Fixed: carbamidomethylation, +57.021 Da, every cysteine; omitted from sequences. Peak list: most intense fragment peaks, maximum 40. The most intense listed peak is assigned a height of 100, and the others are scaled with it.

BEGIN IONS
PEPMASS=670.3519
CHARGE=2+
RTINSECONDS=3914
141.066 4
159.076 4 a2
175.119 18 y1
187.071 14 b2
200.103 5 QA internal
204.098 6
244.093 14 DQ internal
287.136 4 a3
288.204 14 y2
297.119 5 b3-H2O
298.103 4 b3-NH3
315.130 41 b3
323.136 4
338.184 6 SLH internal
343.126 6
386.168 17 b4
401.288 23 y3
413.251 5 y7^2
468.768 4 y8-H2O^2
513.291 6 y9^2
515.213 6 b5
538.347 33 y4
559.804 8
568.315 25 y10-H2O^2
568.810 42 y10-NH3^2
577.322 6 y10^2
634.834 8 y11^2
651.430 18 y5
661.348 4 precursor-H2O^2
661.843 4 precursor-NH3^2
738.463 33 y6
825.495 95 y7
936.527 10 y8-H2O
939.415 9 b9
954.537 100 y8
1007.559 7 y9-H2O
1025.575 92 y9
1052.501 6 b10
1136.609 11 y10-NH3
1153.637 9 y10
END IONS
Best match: ADQAESSLHLIR
Reliability: firm, 99%
Modifications: none
Formula: C56H94N18O20
Share of listed intensity explained: 96%
From protein: Paramyosin (unc-15, P10567)
Residues: 838-849
Observed mass: 1338.689 Da
Order not fixed by the main ion series: none

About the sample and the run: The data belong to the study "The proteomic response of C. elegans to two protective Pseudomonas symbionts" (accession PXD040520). Organism: Caenorhabditis elegans. The digesting enzyme was trypsin. Fragmentation was carried out by HCD, with Orbitrap Fusion Lumos as the instrument.